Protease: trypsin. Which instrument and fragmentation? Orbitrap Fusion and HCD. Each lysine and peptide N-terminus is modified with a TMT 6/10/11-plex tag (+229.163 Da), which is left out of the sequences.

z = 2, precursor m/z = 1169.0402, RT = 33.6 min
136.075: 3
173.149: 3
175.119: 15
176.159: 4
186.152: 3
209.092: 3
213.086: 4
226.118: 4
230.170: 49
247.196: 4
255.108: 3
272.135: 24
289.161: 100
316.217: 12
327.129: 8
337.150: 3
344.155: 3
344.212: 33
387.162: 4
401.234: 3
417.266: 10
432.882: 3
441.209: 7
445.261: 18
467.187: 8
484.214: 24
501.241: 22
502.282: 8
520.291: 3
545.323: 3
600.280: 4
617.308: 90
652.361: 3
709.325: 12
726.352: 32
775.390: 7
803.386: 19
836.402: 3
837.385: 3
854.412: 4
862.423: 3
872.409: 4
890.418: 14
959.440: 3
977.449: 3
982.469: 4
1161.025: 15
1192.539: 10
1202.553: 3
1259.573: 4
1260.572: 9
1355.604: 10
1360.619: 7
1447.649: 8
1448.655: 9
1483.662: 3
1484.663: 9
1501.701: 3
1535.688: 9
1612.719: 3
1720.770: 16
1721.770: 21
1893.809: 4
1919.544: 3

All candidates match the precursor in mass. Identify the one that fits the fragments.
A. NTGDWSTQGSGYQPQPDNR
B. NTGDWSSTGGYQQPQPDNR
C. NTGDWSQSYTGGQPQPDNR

Choice B, NTGDWSSTGGYQQPQPDNR.

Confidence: 99%
Matched peaks:
175.12,y(1) +R
289.16,y(2) +N
501.24,y(4) +PD
726.35,y(6) +PQ
854.41,y(7) +Q
982.47,y(8) +Q
1202.55,y(10) +GY
1259.57,y(11) +G
1360.62,y(12) +T
1447.65,y(13) +S
1720.77,y(15) +WS
344.21,b(1) +N
445.26,b(2) +T
502.28,b(3) +G
617.31,b(4) +D
803.39,b(5) +W
890.42,b(6) +S
977.45,b(7) +S
1192.54,b(10) +TGG
1355.60,b(11) +Y
1483.66,b(12) +Q
272.14,y(2)-NH3
387.16,y(3)-NH3
484.21,y(4)-NH3
709.33,y(6)-NH3
836.40,y(7)-H2O
837.39,y(7)-NH3
600.28,b(4)-NH3
872.41,b(6)-H2O
959.44,b(7)-H2O
316.22,a(1)
417.27,a(2)
775.39,a(5)
862.42,a(6)
213.09,int. PD
226.12,int. QP
327.13,int. PDN
136.08,imm(Y)
230.17,tag ion
1448.66,y(13) 13C
1721.77,y(15) 13C